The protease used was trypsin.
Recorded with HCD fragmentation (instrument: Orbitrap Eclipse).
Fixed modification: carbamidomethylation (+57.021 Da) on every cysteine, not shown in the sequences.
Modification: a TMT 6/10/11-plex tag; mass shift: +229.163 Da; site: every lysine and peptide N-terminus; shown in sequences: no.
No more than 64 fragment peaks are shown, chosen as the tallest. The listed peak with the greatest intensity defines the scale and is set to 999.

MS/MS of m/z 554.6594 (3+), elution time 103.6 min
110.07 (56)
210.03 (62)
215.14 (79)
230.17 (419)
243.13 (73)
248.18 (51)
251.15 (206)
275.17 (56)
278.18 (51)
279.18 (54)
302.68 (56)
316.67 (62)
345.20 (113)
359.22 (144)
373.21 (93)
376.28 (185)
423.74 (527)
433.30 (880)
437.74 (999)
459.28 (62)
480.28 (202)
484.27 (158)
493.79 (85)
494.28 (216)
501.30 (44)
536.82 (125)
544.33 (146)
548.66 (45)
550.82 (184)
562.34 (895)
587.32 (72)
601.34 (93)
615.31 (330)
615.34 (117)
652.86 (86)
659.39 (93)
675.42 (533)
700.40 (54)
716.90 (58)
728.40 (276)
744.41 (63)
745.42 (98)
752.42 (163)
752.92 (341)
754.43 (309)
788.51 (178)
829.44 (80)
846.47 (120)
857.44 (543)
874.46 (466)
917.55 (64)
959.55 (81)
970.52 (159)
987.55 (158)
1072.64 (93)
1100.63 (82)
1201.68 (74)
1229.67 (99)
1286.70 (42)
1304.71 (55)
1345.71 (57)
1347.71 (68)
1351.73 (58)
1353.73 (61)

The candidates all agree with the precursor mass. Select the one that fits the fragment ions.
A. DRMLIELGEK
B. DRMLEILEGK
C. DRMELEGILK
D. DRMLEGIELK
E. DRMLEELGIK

It is B, DRMLEILEGK. b and y ions that find a matching peak: 17 for A, 23 for B, 11 for C, 15 for D and 15 for E.

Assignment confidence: 99%
Ions assigned: {"internal LE-CO": 215.14, "cleaved tag": 230.17, "internal LE": 243.13, "b2 2+": 251.15, "b3 2+": 316.67, "b1": 345.20, "b4 2+": 373.21, "y1": 376.28, "y2": 433.30, "b5 2+": 437.74, "y6 2+": 459.28, "b2-NH3": 484.27, "b6 2+": 494.28, "b2": 501.30, "y3-H2O": 544.33, "precursor-H2O 3+": 548.66, "b7 2+": 550.82, "y3": 562.34, "b3-NH3": 615.31, "b8 2+": 615.34, "y9 2+": 659.39, "y4": 675.42, "b4-NH3": 728.40, "b4": 745.42, "y5": 788.51, "a5": 846.47, "b5-NH3": 857.44, "b5": 874.46, "y6": 917.55, "a6": 959.55, "b6-NH3": 970.52, "b6": 987.55, "a7": 1072.64, "b7": 1100.63, "a8": 1201.68, "b8": 1229.67, "b9": 1286.70}